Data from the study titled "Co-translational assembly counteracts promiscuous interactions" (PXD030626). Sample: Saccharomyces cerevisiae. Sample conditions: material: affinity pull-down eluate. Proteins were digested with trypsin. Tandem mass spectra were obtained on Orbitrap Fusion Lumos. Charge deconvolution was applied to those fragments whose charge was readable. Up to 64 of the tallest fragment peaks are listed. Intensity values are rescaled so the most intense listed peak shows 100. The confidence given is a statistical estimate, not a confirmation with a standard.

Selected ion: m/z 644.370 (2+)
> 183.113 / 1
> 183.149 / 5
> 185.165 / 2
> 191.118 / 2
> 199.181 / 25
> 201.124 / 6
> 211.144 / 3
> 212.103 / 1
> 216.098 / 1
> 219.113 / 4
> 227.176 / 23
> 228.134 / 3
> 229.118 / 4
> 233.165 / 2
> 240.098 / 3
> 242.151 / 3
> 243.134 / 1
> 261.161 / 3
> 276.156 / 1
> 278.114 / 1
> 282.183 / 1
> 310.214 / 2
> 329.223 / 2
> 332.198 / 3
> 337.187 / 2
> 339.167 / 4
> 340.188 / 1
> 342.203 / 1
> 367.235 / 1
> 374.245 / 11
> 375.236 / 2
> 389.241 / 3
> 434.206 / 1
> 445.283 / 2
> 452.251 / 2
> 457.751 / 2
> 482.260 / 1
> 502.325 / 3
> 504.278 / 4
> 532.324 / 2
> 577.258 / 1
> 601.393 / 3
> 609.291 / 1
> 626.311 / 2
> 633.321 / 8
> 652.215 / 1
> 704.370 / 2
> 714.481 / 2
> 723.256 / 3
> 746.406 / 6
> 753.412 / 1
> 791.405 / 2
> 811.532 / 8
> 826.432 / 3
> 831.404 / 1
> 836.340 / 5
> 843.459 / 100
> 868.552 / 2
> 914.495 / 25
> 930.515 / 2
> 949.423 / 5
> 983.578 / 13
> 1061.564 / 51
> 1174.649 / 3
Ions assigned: 375.236: y3; 504.278: y4; 633.321: y5; 746.406: y6; 843.459: y7; 914.495: y8; 457.751: y8 2+; 1061.564: y9; 1174.649: y10; 227.176: b2; 374.245: b3; 445.283: b4; 826.432: y7-NH3; 199.181: a2; 183.113: internal SL-H2O; 183.149: internal PI-CO; 191.118: internal FA-CO; 201.124: internal SL; 211.144: internal PI; 219.113: internal FA; 233.165: internal LF-CO; 243.134: internal IE; 261.161: internal LF; 282.183: internal API; 332.198: internal LFA; 340.188: internal PIE
Ranked matches:
1. LLFAPIEESLR (confident, 99%)
Modifications: none
Chemical formula: C60H98N14O17
Monoisotopic mass: 1286.7234 Da
Intensity explained: 75%
Source protein: Man(5)GlcNAc(2)-PP-dolichol translocation protein RFT1 (RFT1, P38206)
Position in protein: 335-345
Species: Saccharomyces cerevisiae
Measured neutral mass: 1286.725 Da